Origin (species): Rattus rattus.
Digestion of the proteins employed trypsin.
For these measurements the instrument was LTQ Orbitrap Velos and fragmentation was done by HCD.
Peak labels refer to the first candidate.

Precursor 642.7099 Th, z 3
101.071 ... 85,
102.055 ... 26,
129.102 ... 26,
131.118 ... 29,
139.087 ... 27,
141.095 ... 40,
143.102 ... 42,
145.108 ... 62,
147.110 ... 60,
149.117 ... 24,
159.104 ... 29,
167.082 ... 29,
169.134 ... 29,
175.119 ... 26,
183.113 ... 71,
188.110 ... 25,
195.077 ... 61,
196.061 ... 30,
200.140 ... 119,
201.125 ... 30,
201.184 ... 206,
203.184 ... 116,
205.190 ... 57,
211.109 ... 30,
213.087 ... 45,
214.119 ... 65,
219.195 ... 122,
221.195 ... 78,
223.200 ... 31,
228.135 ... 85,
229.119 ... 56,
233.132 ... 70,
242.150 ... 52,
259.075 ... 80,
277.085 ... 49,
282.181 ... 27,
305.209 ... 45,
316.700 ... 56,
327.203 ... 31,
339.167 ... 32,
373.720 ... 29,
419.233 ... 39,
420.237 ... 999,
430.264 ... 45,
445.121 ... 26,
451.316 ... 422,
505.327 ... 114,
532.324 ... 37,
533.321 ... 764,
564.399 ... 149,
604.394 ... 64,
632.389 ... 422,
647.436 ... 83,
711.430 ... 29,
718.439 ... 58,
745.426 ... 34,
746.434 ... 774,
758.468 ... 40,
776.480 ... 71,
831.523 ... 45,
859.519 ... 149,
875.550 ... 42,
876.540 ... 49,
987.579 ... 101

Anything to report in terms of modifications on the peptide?
Yes, it is modified: an iTRAQ 8-plex tag on the N-terminus, oxidation on M9 and an iTRAQ 8-plex tag on K11.

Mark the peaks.
* 451.316 = y1+ +K(+304.21)
* 564.399 = y2+ +I
* 711.430 = y3+ +M(+15.99)
* 420.237 = b1+ +(+304.21)-D
* 533.321 = b2+ +I
* 632.389 = b3+ +V
* 746.434 = b4+ +N
* 859.519 = b5+ +L
* 987.579 = b6+ +Q
* 647.436 = y3-CH4SO+
* 776.480 = y4-CH4SO+
* 875.550 = y5-CH4SO+
* 745.426 = y10-NH3++
* 505.327 = a2+
* 604.394 = a3+
* 718.439 = a4+
* 831.523 = a5+
* 200.140 = internal NL-CO
* 201.125 = internal VE-CO
* 211.109 = internal VE-H2O
* 214.119 = internal VN
* 228.135 = internal NL
* 229.119 = internal VE
* 242.150 = internal LQ
* 259.075 = internal EM(+15.99)-H2O
* 277.085 = internal EM(+15.99)
* 327.203 = internal IVN
* 101.071 = imm(Q)
* 102.055 = imm(E)
* 305.209 = tag ion

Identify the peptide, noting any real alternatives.
#1 (+304.21)-DIVNLQVEM(+15.99)IK(+304.21)	very high

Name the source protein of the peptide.
NEDD1 gamma-tubulin ring complex targeting factor (Nedd1, A0ABK0L1L0, Rattus norvegicus), residues 626 to 636.